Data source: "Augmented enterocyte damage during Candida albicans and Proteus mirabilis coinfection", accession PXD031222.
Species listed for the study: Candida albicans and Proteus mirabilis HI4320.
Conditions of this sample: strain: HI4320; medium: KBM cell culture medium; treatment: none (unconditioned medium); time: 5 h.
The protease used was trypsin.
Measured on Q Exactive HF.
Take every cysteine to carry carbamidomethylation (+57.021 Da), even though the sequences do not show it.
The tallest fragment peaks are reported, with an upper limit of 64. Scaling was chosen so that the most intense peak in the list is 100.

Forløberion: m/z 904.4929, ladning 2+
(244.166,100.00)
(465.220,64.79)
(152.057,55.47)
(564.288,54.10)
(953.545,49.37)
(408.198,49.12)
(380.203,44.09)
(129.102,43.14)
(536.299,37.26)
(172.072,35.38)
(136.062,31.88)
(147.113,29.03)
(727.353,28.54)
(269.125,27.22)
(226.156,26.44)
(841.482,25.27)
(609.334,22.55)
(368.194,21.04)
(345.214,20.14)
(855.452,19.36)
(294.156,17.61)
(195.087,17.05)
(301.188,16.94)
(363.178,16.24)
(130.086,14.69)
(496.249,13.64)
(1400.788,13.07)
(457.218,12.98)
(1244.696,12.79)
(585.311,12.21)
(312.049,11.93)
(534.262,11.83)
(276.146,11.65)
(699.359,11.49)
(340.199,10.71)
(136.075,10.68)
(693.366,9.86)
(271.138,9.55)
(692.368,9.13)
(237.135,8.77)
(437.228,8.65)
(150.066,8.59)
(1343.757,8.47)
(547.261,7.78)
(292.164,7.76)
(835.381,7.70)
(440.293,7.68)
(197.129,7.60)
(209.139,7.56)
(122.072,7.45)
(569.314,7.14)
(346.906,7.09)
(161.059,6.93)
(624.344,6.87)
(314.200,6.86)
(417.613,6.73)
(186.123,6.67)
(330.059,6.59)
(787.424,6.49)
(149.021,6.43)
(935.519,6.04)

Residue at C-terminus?
It is lysine (K).

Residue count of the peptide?
It contains 17 residues.

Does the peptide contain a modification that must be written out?
No.

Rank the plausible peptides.
GNVHGVYKPGNVQLTPK
Assignment confidence: very strong, 99%
Competing matches: n/a

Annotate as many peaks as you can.
129.102 (y1-H2O), 130.086 (y1-NH3), 136.075 (Y immonium), 147.113 (y1), 172.072 (b2), 195.087 (internal-HG), 209.139 (internal-VH-CO), 226.156 (y2-H2O), 237.135 (internal-VH), 244.166 (y2), 269.125 (internal-PGN), 271.138 (b3), 292.164 (internal-YK), 294.156 (internal-VHG), 345.214 (y3), 368.194 (internal-PGNV), 380.203 (a4), 408.198 (b4), 437.228 (a5), 440.293 (y4-H2O), 457.218 (internal-HGVY), 465.220 (b5), 496.249 (internal-PGNVQ), 547.261 (b6-NH3), 564.288 (b6), 609.334 (internal-PGNVQL), 699.359 (a7), 727.353 (b7), 855.452 (b8), 935.519 (y9-H2O), 953.545 (y9), 1244.696 (y11), 1343.757 (y12), 1400.788 (y13)

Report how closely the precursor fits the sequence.
The error is -1.6 ppm relative to the theoretical m/z of 904.4943.

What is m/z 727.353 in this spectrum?
m/z 727.353 represents b7, namely the first 7 residues (GNVHGVY), charge 1+.

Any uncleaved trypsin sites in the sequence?
None present.